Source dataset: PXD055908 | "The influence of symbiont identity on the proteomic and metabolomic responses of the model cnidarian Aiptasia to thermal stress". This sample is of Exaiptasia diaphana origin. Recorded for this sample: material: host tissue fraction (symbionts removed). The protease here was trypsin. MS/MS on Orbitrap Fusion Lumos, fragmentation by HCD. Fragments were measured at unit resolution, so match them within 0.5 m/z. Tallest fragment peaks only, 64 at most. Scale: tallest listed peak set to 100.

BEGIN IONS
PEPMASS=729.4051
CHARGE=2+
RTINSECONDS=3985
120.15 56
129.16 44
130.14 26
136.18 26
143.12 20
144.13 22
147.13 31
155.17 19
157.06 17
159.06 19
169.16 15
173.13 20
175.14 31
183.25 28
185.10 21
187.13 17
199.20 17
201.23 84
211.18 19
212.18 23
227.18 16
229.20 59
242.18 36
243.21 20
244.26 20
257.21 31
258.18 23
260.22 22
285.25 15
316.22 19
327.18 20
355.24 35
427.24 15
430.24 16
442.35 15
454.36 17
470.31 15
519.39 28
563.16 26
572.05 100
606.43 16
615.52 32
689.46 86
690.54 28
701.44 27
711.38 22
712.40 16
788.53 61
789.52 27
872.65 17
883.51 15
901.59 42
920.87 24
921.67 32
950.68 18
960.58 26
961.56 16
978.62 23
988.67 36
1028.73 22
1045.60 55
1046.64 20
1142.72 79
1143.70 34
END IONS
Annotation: 129.16: y1-H2O | 147.13: y1 | 201.23: a2 | 211.18: b2-H2O | 229.20: b2 | 242.18: y2-H2O | 260.22: y2 | 316.22: b3 | 442.35: a5 | 470.31: b5 | 519.39: y4 | 572.05: y11++ | 615.52: y12++ | 689.46: y6 | 690.54: y6 isotope | 788.53: y7 | 789.52: y7 isotope | 901.59: y8 | 988.67: y9 | 1045.60: y10 | 1046.64: y10 isotope | 1142.72: y11 | 1143.70: y11 isotope
Peptide matches:
1) DLSPGSLVGLC[+57.0215]VLK: secure, 99%
Molecular formula: C64H112N16O20S | Cleavages seen: 10 of 13 | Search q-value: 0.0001 | Protein: Hypoxanthine phosphoribosyltransferase (A0A913XL03) | Location: 81-94 | Protein's organism: Exaiptasia diaphana